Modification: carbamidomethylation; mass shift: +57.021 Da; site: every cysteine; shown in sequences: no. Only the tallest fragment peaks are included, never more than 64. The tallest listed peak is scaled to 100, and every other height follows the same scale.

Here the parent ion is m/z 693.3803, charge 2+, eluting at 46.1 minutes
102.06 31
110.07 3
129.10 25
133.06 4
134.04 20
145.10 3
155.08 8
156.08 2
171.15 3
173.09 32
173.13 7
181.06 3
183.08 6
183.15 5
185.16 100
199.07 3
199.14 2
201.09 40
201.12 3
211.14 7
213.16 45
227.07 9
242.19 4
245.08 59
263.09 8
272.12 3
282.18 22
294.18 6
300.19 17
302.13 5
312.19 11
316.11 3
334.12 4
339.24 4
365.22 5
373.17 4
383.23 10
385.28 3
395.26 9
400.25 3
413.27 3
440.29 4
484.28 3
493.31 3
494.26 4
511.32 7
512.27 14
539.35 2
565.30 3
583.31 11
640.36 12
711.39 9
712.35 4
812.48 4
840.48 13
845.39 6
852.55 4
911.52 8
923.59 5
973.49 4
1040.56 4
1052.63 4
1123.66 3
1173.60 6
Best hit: IVSIKPLTAEAED (confidence 99%)
Modifications: none
Precursor mass error: +0.8 ppm
Share of listed intensity explained: 80%
Cleavages seen: 9 of 12
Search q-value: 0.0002
Source protein: Phycocyanin linker protein 9K (Synpcc7942_1051, Q31PD8)
Location: 69-81
Species: Synechococcus elongatus
Precursor neutral mass: 1384.746 Da
Marked peaks:
a2	185.16
y2-H2O	245.08
b2	213.16
int AE	201.09
int TA	173.09
imm(E)	102.06
b3-H2O	282.18
y1	134.04
b3	300.19
int PLTAE	512.27
int PLTAEA	583.31
int PLT	312.19
int PLTA	383.23
b4-H2O	395.26
y2	263.09
int TA-H2O	155.08
int PL	211.14
int SI-CO	173.13
y11	1173.60
int AE-H2O	183.08
y8	845.39
int PLT-H2O	294.18
b9	923.59
int PL-CO	183.15
int TAE	302.13
b10	1052.63
int KPLT	440.29
int TAEA	373.17
y9	973.49
int IK	242.19
y3	334.12
int IKP	339.24
b8	852.55
a4	385.28
b4	413.27
int SI	201.12
b11	1123.66
y3-H2O	316.11
int TA-CO	145.10
int AEA	272.12

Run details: Source organism: Synechococcus elongatus PCC 7942 = FACHB-805. The study examines how thylakoid membranes and photosynthetic complexes are formed in the cyanobacterium Synechococcus elongatus PCC 7942. Thylakoid biogenesis was modulated by light: cultures were grown 14 days under growth light or high light, then the high-light culture was moved to low light for 5 days. Thylakoid membrane proteomes were compared across these stages by label-free quantification. Protein cleavage by trypsin. Measurements were performed with Q Exactive as the instrument.